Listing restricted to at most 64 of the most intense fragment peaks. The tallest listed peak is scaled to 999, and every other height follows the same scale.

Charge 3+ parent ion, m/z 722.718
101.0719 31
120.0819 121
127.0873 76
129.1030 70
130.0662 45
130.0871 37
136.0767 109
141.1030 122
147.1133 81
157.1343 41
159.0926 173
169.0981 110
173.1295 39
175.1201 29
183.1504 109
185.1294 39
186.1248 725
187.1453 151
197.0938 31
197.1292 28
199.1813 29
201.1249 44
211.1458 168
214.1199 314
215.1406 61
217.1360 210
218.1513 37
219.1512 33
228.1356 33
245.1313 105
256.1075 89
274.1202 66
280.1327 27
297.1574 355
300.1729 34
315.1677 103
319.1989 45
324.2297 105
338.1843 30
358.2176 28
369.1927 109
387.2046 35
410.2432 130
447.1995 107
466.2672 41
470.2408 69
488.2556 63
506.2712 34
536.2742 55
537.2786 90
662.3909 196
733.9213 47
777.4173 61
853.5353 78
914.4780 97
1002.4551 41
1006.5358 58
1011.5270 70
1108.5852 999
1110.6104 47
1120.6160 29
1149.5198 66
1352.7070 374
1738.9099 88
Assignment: NVTIWSLPFPPHDPVFTAK
Estimated probability: 99%
Mods: none
Elemental formula: C105H152N24O26
Calculated monoisotopic mass: 2165.1310 Da
Share of listed intensity explained: 79%
Bonds covered: 13 of 18
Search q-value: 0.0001
Protein: Probable ATP-dependent helicase YpvA (ypvA, P50831)
Location: 559-577
Species: Bacillus subtilis
Stretches of unproven order: N1-V2, W5-L7, P8-F9, P14-V15
Matched peaks:
* 147.1133 = y1 +K
* 218.1513 = y2 +A
* 319.1989 = y3 +T
* 466.2672 = y4 +F
* 662.3909 = y6 +PV
* 777.4173 = y7 +D
* 914.4780 = y8 +H
* 1011.5270 = y9 +P
* 506.2712 = y9 2+
* 1108.5852 = y10 +P
* 1352.7070 = y12 +PF
* 1738.9099 = y15 +WSL
* 214.1199 = b2 +NV
* 315.1677 = b3 +T
* 129.1030 = y1-H2O
* 130.0871 = y1-NH3
* 201.1249 = y2-NH3
* 197.0938 = b2-NH3
* 297.1574 = b3-H2O
* 410.2432 = b4-H2O
* 186.1248 = a2
* 183.1504 = internal LP-CO
* 187.1453 = internal TI-CO
* 197.1292 = internal PV
* 211.1458 = internal LP
* 215.1406 = internal TI
* 217.1360 = internal PF-CO
* 245.1313 = internal PF
* 256.1075 = internal WS-H2O
* 274.1202 = internal WS
* 300.1729 = internal IW
* 369.1927 = internal IWS-H2O
* 387.2046 = internal IWS
* 447.1995 = internal PPHD
* 488.2556 = internal TIWS
* 120.0819 = immonium F
* 159.0926 = immonium W

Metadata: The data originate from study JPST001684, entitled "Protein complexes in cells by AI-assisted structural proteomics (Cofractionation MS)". Source organism: Bacillus subtilis subsp. subtilis str. 168. Experimental condition: strain: 168. The enzyme used for digestion was trypsin. Acquisition was done on Q Exactive.